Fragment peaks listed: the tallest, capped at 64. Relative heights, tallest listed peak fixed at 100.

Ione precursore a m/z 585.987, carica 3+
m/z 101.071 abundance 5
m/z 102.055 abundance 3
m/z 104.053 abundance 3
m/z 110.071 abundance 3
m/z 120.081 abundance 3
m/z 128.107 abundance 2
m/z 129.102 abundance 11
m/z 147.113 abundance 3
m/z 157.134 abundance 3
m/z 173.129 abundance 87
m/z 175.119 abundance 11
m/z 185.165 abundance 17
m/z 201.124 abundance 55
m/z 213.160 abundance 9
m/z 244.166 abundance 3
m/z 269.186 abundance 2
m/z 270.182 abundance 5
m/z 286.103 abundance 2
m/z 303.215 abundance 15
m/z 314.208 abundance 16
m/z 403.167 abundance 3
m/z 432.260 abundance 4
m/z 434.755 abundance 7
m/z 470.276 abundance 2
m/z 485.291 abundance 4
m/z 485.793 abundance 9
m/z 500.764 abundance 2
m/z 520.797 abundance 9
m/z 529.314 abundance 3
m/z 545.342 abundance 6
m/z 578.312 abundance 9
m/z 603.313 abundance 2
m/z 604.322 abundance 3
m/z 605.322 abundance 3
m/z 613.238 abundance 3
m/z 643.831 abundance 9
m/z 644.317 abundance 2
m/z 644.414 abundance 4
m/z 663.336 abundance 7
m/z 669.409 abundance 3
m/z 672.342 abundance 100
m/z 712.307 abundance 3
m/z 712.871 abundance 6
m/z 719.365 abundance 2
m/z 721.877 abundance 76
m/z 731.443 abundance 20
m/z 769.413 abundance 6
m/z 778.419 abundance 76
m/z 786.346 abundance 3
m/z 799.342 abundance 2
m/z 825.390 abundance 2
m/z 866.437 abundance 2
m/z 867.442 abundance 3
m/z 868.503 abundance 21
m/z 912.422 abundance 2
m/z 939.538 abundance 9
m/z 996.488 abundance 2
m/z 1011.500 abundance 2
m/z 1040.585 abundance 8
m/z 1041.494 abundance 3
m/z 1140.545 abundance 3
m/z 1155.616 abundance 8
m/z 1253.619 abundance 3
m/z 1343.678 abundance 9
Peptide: TVIVGMDTAHSVLEKR (confident)
PTMs: none
Explained intensity: 86%
Cleavages seen: 14 of 15
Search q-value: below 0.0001
Source protein: Methyl-coenzyme M reductase subunit alpha (mcrA, Q6LWZ5)
Residues: 108-123
Measured neutral mass: 1754.939 Da
Residues whose order the peaks leave open: T1-V2
Fragment ions:
175.119 → y1
303.215 → y2
432.260 → y3
545.342 → y4
644.414 → y5
731.443 → y6
868.503 → y7
434.755 → y7++
939.538 → y8
470.276 → y8++
1040.585 → y9
520.797 → y9++
1155.616 → y10
578.312 → y10++
643.831 → y11++
1343.678 → y12
672.342 → y12++
721.877 → y13++
778.419 → y14++
201.124 → b2
314.208 → b3
663.336 → y12-H2O++
712.871 → y13-H2O++
769.413 → y14-H2O++
173.129 → a2
185.165 → int VI-CO
213.160 → int VI
270.182 → int IVG
403.167 → int VGMD
102.055 → Imm-E
104.053 → Imm-M
110.071 → Imm-H

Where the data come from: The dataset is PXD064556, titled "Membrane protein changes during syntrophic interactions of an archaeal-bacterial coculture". Organisms in this study: Nitratidesulfovibrio vulgaris str. Hildenborough and Methanococcus maripaludis S2. Experimental condition: treatment: monoculture; material: whole cells; medium: CCMA medium, anaerobic, 37 °C; time: stationary phase. enzyme=trypsin. Recorded with HCD fragmentation (instrument: Orbitrap Exploris 480).